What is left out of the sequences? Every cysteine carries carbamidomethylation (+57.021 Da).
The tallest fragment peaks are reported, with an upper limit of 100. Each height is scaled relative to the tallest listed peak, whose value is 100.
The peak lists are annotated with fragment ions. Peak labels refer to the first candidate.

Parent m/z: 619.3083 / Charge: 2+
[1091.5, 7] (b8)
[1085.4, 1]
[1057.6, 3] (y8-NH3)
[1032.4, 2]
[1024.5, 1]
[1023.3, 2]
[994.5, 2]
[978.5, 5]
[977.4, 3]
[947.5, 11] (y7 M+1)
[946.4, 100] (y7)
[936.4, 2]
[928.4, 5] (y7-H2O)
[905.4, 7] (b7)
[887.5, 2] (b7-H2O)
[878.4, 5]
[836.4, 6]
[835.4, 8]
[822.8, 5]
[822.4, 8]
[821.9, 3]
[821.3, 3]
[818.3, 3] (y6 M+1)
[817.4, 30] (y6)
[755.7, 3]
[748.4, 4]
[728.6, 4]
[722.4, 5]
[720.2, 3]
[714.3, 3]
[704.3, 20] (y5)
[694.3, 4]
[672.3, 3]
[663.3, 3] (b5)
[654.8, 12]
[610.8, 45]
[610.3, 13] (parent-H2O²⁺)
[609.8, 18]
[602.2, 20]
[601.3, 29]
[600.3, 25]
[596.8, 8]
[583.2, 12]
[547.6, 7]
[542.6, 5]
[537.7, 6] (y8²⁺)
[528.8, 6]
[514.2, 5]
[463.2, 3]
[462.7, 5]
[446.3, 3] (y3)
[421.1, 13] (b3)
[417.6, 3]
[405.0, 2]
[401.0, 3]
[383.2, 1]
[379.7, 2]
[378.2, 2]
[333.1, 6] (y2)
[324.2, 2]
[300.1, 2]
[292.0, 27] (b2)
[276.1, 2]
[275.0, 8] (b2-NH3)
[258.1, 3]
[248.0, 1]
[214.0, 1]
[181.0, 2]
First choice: YQELEEIWK (99%)
Modifications: none
Monoisotopic mass: 1236.6027 Da
Matched intensity: 46%
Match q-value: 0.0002
Source protein: Chaperone protein ClpB (clpB, A0A1E7YLA4)
Protein positions: 455-463
Taxon: Acidithiobacillus caldus
Stretches of unproven order: none

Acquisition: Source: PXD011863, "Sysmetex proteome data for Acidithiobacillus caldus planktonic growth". The sample originates from Acidithiobacillus caldus. Part of a biomining project studying planktonic and mineral-attached (biofilm) cells of acidophilic bacteria during chalcopyrite bioleaching, alone or in combinations and inoculation orders. This dataset holds proteomes of planktonic Acidithiobacillus caldus cells. Proteins were digested with trypsin. Instrument: LTQ Orbitrap Elite. MS2 resolution: low (0.5 m/z tolerance).